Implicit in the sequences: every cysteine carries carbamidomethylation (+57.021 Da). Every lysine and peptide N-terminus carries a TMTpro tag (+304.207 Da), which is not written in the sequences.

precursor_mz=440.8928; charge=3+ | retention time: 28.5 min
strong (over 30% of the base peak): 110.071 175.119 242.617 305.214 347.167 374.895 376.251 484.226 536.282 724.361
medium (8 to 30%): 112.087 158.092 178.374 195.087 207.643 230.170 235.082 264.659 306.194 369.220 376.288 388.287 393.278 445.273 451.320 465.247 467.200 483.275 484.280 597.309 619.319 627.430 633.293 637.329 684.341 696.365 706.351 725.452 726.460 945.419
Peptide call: ACTSIHGDR
Est. probability: 0.99
PTMs: only the fixed ones
Chemical formula: C47[13C]7H90N16[15N]2O18S
Calculated mass: 1319.6577 Da
Share of listed intensity explained: 71%
Termini: one end was not made by the enzyme
Annotated peaks: 175.119 [y1 +R], 347.167 [y3 +GD], 484.226 [y4 +H], 242.617 [y4(2+)], 597.309 [y5 +I], 684.341 [y6 +S], 945.419 [y8 +CT], 376.251 [b1 +A], 536.282 [b2 +C], 637.329 [b3 +T], 724.361 [b4 +S], 158.092 [y1-17], 467.200 [y4-17], 619.319 [b3-18], 706.351 [b4-18], 696.365 [a4], 195.087 [int HG], 110.071 [imm H], 112.087 [imm R-17], 305.214 [whole tag]

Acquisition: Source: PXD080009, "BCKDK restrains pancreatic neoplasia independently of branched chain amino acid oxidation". The sample derives from Mus musculus. The sample: material: pancreas tissue; extract: phosphopeptide enrichment (Fe-NTA). The peptides come from proteins digested with trypsin. The measurements used Orbitrap Fusion Lumos as the mass spectrometer and HCD for fragmentation.